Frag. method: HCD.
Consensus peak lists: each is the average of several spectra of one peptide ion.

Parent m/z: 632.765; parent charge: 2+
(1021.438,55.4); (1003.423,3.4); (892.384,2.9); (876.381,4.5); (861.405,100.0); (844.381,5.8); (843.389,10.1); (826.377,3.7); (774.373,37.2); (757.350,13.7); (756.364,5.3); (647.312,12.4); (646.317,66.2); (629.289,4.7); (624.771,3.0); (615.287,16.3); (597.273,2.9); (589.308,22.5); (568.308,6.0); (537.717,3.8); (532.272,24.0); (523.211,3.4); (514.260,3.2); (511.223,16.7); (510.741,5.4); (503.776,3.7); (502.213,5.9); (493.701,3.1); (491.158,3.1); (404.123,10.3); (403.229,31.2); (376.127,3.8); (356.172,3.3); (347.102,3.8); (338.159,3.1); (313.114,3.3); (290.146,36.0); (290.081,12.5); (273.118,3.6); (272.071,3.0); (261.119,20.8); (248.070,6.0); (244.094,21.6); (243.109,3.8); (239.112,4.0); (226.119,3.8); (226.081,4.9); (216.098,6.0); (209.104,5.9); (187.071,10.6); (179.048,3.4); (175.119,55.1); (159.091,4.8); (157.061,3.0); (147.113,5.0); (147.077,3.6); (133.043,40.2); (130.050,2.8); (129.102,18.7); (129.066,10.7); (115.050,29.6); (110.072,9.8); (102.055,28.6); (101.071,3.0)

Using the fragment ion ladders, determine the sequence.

A neutral mass of 1263.515 Da follows from the precursor at m/z 632.765 with charge 2+.

Beginning at water plus a proton (19.018), read the y ions from the C-terminus:
y1 175.119: +156.101 = R
y2 290.146: +115.027 = D
y3 403.229: +113.083 = L/I
y4 532.272: +129.043 = E
y5 646.317: +114.045 = N
y6 774.373: +128.056 = Q
y7 861.405: +87.032 = S
y ion 1021.438: +160.033 = a gap that may be C + G (this step gives no order)
Last y ion to MH+: 243.08 = a gap that may be D + Q, or E + N, or G + W (this step gives no order)

The b ions, taken from the N-terminus, build up from a proton (1.007):
b ion 115.050: +114.043 = tentatively N, or G + G
b ion 244.094: +129.044 = E
b ion 404.123: +160.029 = a gap that may be C + G (this step gives no order)
b ion 491.158: +87.035 = S

Partial sequence: [gap 114.043]E[gap 160.029]SQNELDR. Any L could be I.

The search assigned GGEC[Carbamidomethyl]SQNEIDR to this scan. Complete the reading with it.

GG accounts for the 114.043 gap (calc. 114.043).
C[Carbamidomethyl] accounts for the 160.029 gap (calc. 160.031).
Calculated mass 1263.515 Da; observed 1263.515 Da.

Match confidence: 99%
Assigned peaks: y1 = 175.119; y2 = 290.146; y3 = 403.229; y4 = 532.272; y5 = 646.317; y6 = 774.373; y7 = 861.405; y8 = 1021.438; y8^2+ = 511.223; b2 = 115.050; b3 = 244.094; b4 = 404.123; b5 = 491.158; y2-NH3 = 273.118; y4-H2O = 514.260; y5-NH3 = 629.289; y6-H2O = 756.364; y6-NH3 = 757.350; y7-H2O = 843.389; y7-NH3 = 844.381; y8-H2O = 1003.423; y8-H2O^2+ = 502.213; b3-H2O = 226.081; a3 = 216.098; a4 = 376.127; int(GE) = 187.071; int(QN) = 243.109; int(C[Carbamidomethyl]S) = 248.070; int(EC[Carbamidomethyl]-H2O) = 272.071; int(EC[Carbamidomethyl]) = 290.081; int(GEC[Carbamidomethyl]) = 347.102; imm(Q) = 101.071; imm(E) = 102.055; imm(C(cam)) = 133.043; y5 M+1 = 647.312